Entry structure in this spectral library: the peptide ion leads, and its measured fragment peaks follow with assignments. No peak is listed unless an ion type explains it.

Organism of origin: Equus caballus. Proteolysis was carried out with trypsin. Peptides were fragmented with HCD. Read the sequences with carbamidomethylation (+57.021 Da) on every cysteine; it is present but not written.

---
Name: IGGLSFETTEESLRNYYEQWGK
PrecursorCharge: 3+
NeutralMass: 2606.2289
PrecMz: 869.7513
mz_array: [143.118, 147.113, 159.092, 171.113, 173.129, 183.113, 186.124, 200.140, 201.124, 204.134, 207.113, 228.134, 235.108, 240.134, 249.123, 258.144, 277.118, 315.169, 364.151, 390.214, 500.263, 501.249, 518.272, 647.317, 810.381, 901.919, 902.424, 952.444, 952.946, 1016.967, 1017.469, 1090.498, 1091.002, 1134.018, 1134.518, 1190.560, 1243.588, 1443.702, 1572.750, 1701.787, 1802.834]
intensity_array: [26, 19, 43, 45, 8, 12, 10, 15, 18, 47, 32, 100, 19, 7, 7, 8, 8, 13, 7, 57, 10, 18, 12, 11, 8, 7, 12, 17, 23, 15, 22, 11, 19, 17, 32, 8, 7, 9, 7, 7, 7]
assignment: ["a2", "y1", "imm(W)", "b2", "internal-LS-CO", "internal-LS-H2O", "y2-H2O", "a3", "internal-LS", "y2", "internal-SF-CO", "b3", "internal-SF", "internal-GLS-H2O", "internal-FE-CO", "internal-GLS", "internal-FE", "internal-GGLS", "internal-SFE", "y3", "y4-H2O", "y4-NH3", "y4", "y5", "y6", "y14++", "y14++ 13C", "y15++", "y15++ 13C", "y16++", "y16++ 13C", "y17++", "y17++ 13C", "y18++", "y18++ 13C", "y19++", "y9", "y11", "y12", "y13", "y14"]
Assignment confidence: near certain, 99%